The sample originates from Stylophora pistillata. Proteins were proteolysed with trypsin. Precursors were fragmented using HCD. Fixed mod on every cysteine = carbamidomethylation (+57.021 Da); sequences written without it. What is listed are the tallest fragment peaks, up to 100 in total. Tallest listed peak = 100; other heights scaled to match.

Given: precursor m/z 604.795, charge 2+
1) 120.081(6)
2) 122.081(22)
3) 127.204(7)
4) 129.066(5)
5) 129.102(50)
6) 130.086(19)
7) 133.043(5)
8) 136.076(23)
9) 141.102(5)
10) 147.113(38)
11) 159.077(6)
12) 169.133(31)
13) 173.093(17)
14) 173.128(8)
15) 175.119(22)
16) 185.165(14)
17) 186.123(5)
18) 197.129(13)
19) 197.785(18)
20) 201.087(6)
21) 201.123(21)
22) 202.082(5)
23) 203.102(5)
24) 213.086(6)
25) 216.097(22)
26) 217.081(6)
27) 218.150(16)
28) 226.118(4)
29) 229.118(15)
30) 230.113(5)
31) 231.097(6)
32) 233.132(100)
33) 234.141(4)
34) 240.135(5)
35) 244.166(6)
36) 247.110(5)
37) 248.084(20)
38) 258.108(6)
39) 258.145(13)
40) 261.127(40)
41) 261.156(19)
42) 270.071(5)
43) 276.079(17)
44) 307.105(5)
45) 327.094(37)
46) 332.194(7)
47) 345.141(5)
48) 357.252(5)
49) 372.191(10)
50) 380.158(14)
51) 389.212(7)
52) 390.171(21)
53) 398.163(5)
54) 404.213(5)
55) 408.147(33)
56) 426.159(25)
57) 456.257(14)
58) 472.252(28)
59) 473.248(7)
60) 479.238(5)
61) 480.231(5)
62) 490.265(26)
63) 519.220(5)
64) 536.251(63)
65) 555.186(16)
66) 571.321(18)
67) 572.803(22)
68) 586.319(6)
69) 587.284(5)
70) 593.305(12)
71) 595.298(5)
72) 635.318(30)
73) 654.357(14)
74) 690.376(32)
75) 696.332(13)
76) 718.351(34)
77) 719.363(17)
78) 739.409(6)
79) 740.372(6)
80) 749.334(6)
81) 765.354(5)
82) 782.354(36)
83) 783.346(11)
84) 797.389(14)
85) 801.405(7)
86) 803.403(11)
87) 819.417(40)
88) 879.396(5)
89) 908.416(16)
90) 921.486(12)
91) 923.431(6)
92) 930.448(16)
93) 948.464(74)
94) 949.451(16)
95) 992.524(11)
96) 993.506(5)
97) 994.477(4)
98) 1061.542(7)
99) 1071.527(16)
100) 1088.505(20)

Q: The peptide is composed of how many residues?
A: Peptide length = 10 residues.

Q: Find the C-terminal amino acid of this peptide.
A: Lysine, K.

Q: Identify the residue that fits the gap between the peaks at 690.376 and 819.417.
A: The two peaks differ by 129.041; this matches glutamate (E), residue mass 129.043.

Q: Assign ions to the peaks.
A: 233.132 is a2 | 948.464 is y8 | 129.102 is y1-H2O | 261.127 is b2 | 819.417 is y7 | 147.113 is y1 | 690.376 is y6 | 472.252 is y4-H2O | 490.265 is y4 | 390.171 is b3 | 130.086 is y1-NH3 | 261.156 is y2 | 930.448 is y8-H2O | 197.129 is b2-CH4SO | 372.191 is y3-NH3 | 1061.542 is y9 | 389.212 is y3 | 801.405 is y7-H2O | 586.319 is y5-NH3 | 519.220 is b4

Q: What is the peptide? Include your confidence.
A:
  M[Oxidation]LEESLTQNK, 99%

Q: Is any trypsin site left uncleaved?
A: None were missed.

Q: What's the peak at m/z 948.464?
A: The identity of the m/z 948.464 peak is y8: the last 8 residues (EESLTQNK), charge 1+.

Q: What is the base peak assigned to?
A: The m/z 233.132 peak is a2, meaning the first 2 residues (ML), charge 1+, minus CO.